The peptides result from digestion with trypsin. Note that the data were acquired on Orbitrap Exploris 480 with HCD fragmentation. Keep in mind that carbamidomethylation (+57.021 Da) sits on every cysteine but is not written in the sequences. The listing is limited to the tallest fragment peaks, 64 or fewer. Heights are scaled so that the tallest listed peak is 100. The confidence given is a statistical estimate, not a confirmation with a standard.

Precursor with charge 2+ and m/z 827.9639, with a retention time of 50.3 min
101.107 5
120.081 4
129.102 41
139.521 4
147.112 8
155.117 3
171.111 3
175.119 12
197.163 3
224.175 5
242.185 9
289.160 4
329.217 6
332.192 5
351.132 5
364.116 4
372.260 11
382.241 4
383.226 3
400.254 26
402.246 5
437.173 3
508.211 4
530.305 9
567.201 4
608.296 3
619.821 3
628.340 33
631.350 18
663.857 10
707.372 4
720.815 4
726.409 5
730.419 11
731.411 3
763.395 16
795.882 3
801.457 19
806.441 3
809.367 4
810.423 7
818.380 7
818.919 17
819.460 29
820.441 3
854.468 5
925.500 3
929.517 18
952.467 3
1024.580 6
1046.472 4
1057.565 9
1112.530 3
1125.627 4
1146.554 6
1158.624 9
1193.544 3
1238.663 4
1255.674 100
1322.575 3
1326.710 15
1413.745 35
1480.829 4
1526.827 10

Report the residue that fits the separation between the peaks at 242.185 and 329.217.
Spacing 87.032 -> serine (S), residue mass 87.032.

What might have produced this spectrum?
KLSAPTQQAVTGALNR
Certainty: firm

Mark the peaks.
{"175.119": "y1", "289.160": "y2", "402.246": "y3", "530.305": "y5", "631.350": "y6", "730.419": "y7", "801.457": "y8", "929.517": "y9", "1057.565": "y10", "1158.624": "y11", "1255.674": "y12", "628.340": "y12++", "1326.710": "y13", "663.857": "y13++", "1413.745": "y14", "707.372": "y14++", "1526.827": "y15", "242.185": "b2", "329.217": "b3", "400.254": "b4", "726.409": "b7", "854.468": "b8", "925.500": "b9", "1024.580": "b10", "1125.627": "b11", "1480.829": "b15", "1238.663": "y12-NH3", "619.821": "y12-NH3++", "224.175": "b2-H2O", "382.241": "b4-H2O", "383.226": "b4-NH3", "101.107": "a1", "372.260": "a4", "819.460": "precursor-NH3++", "171.111": "AV internal"}

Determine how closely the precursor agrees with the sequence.
The calculated m/z is 827.9654, so the error is -1.8 ppm.

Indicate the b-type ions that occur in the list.
b2, b3, b4, b7, b8, b9, b10, b11 and b15.

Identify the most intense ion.
The m/z 1255.674 peak is y12, meaning the last 12 residues (PTQQAVTGALNR), charge 1+.

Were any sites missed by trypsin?
1 missed: after K1.